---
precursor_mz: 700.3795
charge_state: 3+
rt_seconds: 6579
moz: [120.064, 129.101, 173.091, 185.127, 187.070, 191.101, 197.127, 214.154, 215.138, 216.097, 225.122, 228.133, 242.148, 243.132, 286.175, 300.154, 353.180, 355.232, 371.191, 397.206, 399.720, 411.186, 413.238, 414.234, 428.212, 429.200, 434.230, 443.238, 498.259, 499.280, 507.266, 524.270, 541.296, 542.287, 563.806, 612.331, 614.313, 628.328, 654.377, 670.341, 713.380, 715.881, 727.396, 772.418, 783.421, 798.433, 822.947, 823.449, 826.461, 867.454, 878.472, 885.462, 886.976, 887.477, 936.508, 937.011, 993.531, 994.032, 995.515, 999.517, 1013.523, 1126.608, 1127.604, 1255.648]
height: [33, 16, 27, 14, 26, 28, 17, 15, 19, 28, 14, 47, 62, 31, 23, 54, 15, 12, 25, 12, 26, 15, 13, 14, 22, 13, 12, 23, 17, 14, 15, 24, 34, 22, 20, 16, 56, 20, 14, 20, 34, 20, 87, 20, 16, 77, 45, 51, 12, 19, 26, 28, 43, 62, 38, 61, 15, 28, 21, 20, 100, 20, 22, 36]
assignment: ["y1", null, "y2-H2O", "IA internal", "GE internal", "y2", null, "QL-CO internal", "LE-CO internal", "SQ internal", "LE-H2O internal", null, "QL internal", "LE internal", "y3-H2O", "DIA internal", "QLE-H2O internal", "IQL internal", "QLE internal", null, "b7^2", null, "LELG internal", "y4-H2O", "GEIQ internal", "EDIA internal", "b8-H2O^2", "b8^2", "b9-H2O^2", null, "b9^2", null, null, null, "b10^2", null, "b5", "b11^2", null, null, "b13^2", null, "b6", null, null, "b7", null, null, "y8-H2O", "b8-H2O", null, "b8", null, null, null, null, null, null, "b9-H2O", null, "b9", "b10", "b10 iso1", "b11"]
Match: KQLEDIASQLELGEIQLAT, 99%
PTMs: none
Calculated mass: 2098.1158 Da
Explained intensity: 62%
Backbone bonds with an ion: 10 of 18
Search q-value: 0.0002
Protein: ATP synthase subunit delta, chloroplastic (ATPD, Q9SSS9)
Location: 216-234
Organism: Arabidopsis thaliana
Measured neutral mass: 2098.117 Da
Residues the ladder does not order: K1-D5, L12-G13, E14-L17

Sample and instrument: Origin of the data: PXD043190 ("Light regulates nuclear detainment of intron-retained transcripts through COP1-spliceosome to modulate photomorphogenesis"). Species of origin: Arabidopsis thaliana. Experimental condition: genotype: DCS3 overexpression (HA tag); treatment: immunoprecipitation bait DCS3 (HA tag). Proteolytic enzyme: trypsin. Peptides were fragmented with HCD and the spectra were recorded on Orbitrap Fusion.